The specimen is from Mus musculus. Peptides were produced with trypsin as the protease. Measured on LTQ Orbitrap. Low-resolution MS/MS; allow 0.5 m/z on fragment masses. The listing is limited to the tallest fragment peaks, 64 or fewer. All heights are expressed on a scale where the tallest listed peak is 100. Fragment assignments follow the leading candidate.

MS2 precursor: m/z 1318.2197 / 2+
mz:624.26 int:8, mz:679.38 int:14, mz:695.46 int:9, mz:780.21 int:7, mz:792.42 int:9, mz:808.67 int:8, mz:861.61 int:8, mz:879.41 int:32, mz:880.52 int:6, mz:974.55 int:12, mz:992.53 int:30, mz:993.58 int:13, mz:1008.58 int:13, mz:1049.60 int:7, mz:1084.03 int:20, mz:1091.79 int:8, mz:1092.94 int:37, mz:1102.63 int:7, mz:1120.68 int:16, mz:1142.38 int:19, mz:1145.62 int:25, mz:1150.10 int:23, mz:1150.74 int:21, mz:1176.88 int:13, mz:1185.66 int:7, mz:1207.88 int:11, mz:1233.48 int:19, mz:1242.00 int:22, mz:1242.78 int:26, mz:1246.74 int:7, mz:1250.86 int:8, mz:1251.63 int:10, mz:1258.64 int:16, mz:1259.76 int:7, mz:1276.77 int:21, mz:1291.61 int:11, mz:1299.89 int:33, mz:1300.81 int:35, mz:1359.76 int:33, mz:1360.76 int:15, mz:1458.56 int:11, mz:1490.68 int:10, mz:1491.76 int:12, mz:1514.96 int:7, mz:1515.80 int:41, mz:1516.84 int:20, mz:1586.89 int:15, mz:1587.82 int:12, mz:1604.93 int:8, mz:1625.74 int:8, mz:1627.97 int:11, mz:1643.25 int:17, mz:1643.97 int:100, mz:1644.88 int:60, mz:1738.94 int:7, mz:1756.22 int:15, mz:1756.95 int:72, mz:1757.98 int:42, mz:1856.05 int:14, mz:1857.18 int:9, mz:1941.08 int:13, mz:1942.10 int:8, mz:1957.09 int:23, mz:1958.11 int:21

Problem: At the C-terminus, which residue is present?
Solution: K, that is, lysine.

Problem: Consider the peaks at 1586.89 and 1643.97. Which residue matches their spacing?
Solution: gap=57.08; residue=glycine (G); residue mass=57.02

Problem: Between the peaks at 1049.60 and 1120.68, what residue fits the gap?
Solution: Peak-to-peak difference 71.08; matches alanine (A), residue mass 71.04.

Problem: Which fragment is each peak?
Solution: 624.26: y6+; 695.46: y7+ +A; 808.67: y8+ +L; 1008.58: y10+ +EA; 1145.62: y11+ +H; 1359.76: y13+ +TL; 1515.80: y15+ +GV; 1586.89: y16+ +A; 1643.97: y17+ +G; 1756.95: y18+ +I; 1856.05: y19+ +V; 1957.09: y20+ +T; 1092.94: y22++ +QV; 1150.10: y23++ +D; 1207.88: y24++ +D; 679.38: b6+; 879.41: b8+ +TV; 992.53: b9+ +I; 1049.60: b10+ +G; 1120.68: b11+ +A; 1276.77: b13+ +GV; 1490.68: b15+ +TL; 1627.97: b16+ +H; 1941.08: b19+ +EAL; 1185.66: b24++; 1625.74: y17-H2O+; 974.55: b9-H2O+; 1102.63: b11-H2O+; 1258.64: y12+ or b13-H2O+; 880.52: b8+ isotope; 993.58: b9+ isotope; 1360.76: y13+ isotope; 1516.84: y15+ isotope; 1587.82: y16+ isotope; 1644.88: y17+ isotope; 1757.98: y18+ isotope; 1857.18: y19+ isotope; 1942.10: b19+ isotope; 1958.11: y20+ isotope

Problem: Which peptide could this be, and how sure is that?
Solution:
* SK[Label:13C(6)]DDQVTVIGAGVTLHEALAAAESLK[Label:13C(6)] (prob. 0.99)

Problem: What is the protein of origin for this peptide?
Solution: Transketolase (Tkt, P40142), residues 498 to 523.